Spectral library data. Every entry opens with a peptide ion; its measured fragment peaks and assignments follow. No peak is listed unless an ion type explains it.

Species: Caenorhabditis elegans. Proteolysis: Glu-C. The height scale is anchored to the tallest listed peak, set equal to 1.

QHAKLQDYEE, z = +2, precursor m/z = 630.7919
'448.225','0.014' b4-17
'548.260','0.027' b9-18(2+)
'555.184','0.014' y4
'557.766','0.013' y9-18(2+)
'561.311','0.011' b5-17
'683.251','0.026' y5
'689.375','0.055' b6-17
'706.394','0.027' b6
'796.338','0.027' y6
'803.426','0.010' b7-18
'804.400','0.041' b7-17
'924.442','0.011' y7
'966.486','0.010' b8-18
'967.466','0.097' b8-17
'984.496','0.051' b8
'995.467','0.064' y8
'1096.512','0.146' b9-17
'1113.528','0.097' b9
'1132.539','0.038' y9
'1260.576','1.000' prec
Conf.: 0.99

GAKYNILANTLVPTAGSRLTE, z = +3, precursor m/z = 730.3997
'515.274','0.016' b10-17(2+)
'620.859','0.033' b12-18(2+)
'621.354','0.059' b12-17(2+)
'647.358','0.026' b6
'662.345','0.050' y6
'724.400','0.019' prec-18(3+)
'733.384','0.053' y7
'760.450','0.017' b7
'834.441','0.017' y8
'931.488','1.000' y9
'971.062','0.029' b19(2+)
'1021.585','0.022' b20(2+)
'1030.551','0.099' y10
'1046.561','0.058' b10
'1141.624','0.096' b11-18
'1159.643','0.117' b11
'1230.718','0.071' a12
'1258.702','0.516' b12
'1456.810','0.021' b14
'1527.864','0.020' b15
'1542.878','0.023' y15
'2189.188','0.260' prec
Conf.: 0.99

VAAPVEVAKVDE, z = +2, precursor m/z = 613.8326
'555.297','0.015' y11-18(2+)
'561.288','0.027' y5
'567.307','0.026' b6
'604.834','0.025' prec-18(2+)
'660.359','0.105' y6
'737.431','0.019' b8
'789.405','0.097' y7
'888.469','0.059' y8
'964.581','0.014' b10
'985.525','1.000' y9
'1056.566','0.416' y10
'1079.612','0.020' b11
'1127.608','0.027' y11
Conf.: 0.99